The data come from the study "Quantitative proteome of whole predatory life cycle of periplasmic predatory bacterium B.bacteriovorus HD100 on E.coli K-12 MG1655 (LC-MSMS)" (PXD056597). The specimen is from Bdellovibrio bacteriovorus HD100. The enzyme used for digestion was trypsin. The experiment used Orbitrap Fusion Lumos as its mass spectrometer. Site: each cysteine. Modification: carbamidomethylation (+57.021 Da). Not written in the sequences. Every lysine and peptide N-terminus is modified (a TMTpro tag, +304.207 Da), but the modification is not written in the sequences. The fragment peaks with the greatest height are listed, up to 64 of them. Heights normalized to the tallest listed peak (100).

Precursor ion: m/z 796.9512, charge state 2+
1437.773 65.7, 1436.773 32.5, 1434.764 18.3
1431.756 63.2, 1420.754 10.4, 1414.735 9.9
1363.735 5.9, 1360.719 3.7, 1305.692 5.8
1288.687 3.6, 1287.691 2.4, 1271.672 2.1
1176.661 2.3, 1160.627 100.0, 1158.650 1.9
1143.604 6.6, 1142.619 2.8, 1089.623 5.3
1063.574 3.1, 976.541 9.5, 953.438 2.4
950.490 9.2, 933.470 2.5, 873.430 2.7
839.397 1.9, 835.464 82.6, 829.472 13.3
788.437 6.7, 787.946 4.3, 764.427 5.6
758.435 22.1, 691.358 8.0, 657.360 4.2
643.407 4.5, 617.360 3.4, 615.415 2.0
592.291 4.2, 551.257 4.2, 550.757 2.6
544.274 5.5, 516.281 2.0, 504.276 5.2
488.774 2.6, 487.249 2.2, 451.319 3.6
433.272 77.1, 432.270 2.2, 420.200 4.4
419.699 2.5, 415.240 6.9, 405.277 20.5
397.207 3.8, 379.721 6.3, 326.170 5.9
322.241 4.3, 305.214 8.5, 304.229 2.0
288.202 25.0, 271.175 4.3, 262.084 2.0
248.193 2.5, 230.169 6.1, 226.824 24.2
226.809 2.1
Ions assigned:
288.20  y2 +LR
504.28  y4 +SE
617.36  y5 +L
764.43  y6 +F
835.46  y7 +A
950.49  y8 +D
1063.57  y9 +L
1160.63  y10 +P
433.27  b1 +Q
643.41  b3 +PL
758.44  b4 +D
829.47  b5 +A
976.54  b6 +F
1089.62  b7 +L
1176.66  b8 +S
1305.69  b9 +E
271.18  y2-NH3
487.25  y4-NH3
933.47  y8-NH3
1142.62  y10-H2O
1143.60  y10-NH3
1158.65  b8-H2O
1287.69  b9-H2O
405.28  a1
615.42  a3
787.95  parent-H2O++
788.44  parent-NH3++
326.17  internal-PLD
397.21  internal-PLDA
544.27  internal-PLDAF
657.36  internal-PLDAFL
305.21  cleaved tag
1288.69  b9-H2O M+1
Plausible peptides: {"QPLDAFLSELR": 0.99}
Formula: C66[13C]7H118N16[15N]2O21; Cleavages seen: 9 of 10; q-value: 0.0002; Taxon: Bdellovibrio bacteriovorus; Order taken from the database: L10-R11